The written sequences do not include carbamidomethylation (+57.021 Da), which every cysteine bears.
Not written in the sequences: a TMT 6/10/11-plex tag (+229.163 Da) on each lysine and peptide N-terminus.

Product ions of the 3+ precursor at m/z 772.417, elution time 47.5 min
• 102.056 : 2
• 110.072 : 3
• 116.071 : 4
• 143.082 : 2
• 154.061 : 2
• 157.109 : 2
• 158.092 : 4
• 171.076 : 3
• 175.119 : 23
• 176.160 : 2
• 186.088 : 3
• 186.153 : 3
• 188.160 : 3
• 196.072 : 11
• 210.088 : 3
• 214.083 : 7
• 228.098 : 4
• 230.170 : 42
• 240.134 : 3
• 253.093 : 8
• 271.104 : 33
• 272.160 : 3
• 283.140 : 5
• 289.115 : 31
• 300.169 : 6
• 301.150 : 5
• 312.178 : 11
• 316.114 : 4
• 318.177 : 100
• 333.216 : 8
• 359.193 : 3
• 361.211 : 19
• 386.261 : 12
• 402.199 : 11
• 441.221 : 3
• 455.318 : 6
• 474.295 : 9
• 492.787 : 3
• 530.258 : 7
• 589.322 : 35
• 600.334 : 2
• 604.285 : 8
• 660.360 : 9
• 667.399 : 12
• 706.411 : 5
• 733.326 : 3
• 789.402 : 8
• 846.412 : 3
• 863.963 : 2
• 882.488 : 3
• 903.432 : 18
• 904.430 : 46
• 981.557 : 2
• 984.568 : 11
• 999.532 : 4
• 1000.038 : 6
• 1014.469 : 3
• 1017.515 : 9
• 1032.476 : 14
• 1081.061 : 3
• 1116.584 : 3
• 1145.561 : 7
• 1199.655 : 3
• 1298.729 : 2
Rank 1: MLDAEDIVNTPKPDE[+14.0157]R
Estimated confidence: very likely, 90%
PTMs: methylation on E15 | Backbone bonds with an ion: 12 of 15 | Protein: Alpha-actinin-2 (Actn2, Q9JI91) | Protein positions: 228-243 | Species: Mus musculus | Measured neutral mass: 2314.229 Da
Interpreted peaks: y(1)+ = 175.119; y(2)+ = 318.177; y(4)+ = 530.258; y(6)+ = 984.568; y(6)++ = 492.787; y(8)+ = 1199.655; y(8)++ = 600.334; y(9)+ = 1298.729; y(10)++ = 706.411; y(13)++ = 863.963; b(1)+ = 361.211; b(2)+ = 474.295; b(3)+ = 589.322; b(4)+ = 660.360; b(5)+ = 789.402; b(6)+ = 904.430; b(7)+ = 1017.515; b(8)+ = 1116.584; b(14)++ = 999.532; y(1)-H2O+ = 157.109; y(1)-NH3+ = 158.092; y(2)-H2O+ = 300.169; y(2)-NH3+ = 301.150; a(1)+ = 333.216; internal DAE = 316.114; internal PK = 455.318; internal PKPD = 667.399; immonium E = 102.056; whole tag = 230.170; b(14)++ 13C = 1000.038

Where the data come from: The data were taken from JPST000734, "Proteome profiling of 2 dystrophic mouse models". The sample comes from Mus musculus. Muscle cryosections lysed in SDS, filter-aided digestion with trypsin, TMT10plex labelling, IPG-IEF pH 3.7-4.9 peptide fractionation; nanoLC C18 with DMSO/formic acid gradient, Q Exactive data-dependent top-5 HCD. Experimental condition: strain: C57BL/6 background; material: tibialis anterior muscle; health: mixed: healthy and Duchenne muscular dystrophy models; multiplexed genotypes: wild type, mdx, mdx52 (3 mice each); fraction: IEF fraction 29. Protease for the digest: trypsin. Recorded with HCD fragmentation (instrument: Q Exactive).